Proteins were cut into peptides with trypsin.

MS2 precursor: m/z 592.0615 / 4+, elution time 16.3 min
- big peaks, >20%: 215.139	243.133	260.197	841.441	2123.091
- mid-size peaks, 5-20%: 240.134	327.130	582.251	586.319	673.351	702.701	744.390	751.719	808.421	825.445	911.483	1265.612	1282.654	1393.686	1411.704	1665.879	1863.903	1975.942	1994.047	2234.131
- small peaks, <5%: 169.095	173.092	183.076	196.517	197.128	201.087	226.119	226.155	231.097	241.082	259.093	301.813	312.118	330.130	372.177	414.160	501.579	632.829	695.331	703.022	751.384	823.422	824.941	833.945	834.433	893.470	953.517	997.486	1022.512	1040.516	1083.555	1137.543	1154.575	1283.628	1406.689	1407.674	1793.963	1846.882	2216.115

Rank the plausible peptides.
LEEAEKPKVEENKPASPNDLK
Probability correct: 0.99
Other contenders: none found

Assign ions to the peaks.
internal-PA 169.095 | internal-EA-CO 173.092 | internal-EA-H2O 183.076 | internal-EA 201.087 | a2 215.139 | internal-KP 226.155 | internal-EE-CO 231.097 | internal-EE-H2O 241.082 | b2 243.133 | internal-EE 259.093 | y2 260.197 | internal-EEA-H2O 312.118 | internal-PND 327.130 | internal-EEA 330.130 | b3 372.177 | internal-SPND 414.160 | internal-PASPND 582.251 | y5 586.319 | b11-H2O(2+) 632.829 | y6 673.351 | y7 744.390 | y20(3+) 751.384 | y20(3+) isotope 751.719 | y8-H2O 823.422 | y8 841.441 | b11 1282.654 | y15 1665.879 | y16 1793.963 | y18 1994.047 | y19 2123.091 | y20-H2O 2234.131

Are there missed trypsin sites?
Count: 1. Location: after K8.